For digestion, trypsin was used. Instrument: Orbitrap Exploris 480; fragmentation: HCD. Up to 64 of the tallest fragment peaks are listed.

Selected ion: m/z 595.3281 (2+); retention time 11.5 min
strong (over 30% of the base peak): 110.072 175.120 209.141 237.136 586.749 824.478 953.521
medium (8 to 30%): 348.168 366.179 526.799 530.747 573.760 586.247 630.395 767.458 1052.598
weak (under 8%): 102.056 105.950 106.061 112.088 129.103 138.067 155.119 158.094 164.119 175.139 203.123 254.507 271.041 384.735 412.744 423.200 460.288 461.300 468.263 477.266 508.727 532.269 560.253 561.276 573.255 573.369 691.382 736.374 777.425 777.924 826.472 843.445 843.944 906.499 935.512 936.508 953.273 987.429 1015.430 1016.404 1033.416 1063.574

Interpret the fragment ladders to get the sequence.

In neutral form, the 2+ precursor at m/z 595.3281 has a mass of 1188.642 Da.

The y series is read from the C-terminus and starts from water plus a proton (19.018):
y1 175.120: +156.102 = R
y? 460.288: +285.168 = a gap of unknown composition
y? 573.369: +113.081 = L/I
y? 630.395: +57.026 = G
y? 767.458: +137.063 = H
y? 824.478: +57.020 = G
y? 953.521: +129.043 = E
y? 1052.598: +99.077 = V
Delta (MH+ - last y): 137.05 = H

The b-ion series, read from the N-terminus, with a start of 1.007 (one proton):
b2 237.136: +236.129 = a gap consistent with H + V
b3 366.179: +129.043 = E
b4 423.200: +57.021 = G
b5 560.253: +137.053 = H

Partial sequence: HVEGHGL<gap 285.168>R. Any L could be I.

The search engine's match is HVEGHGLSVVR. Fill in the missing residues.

285.168 = SVV (calculated 285.169)
Whole peptide: calculated 1188.636 Da, measured 1188.642.

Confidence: 99%
Annotation:
immonium E: 102.06
immonium H: 110.07
immonium R-17: 112.09
y1-17: 158.09
y1: 175.12
a2: 209.14
b2: 237.14
b3-18: 348.17
b3: 366.18
y8^2+: 412.74
b4: 423.20
y4: 460.29
y9-18^2+: 468.26
y9^2+: 477.27
y10^2+: 526.80
a5: 532.27
b5: 560.25
y5: 573.37
y6: 630.40
y7: 767.46
y8: 824.48
y9-18: 935.51
y9-17: 936.51
y9: 953.52
y10: 1052.60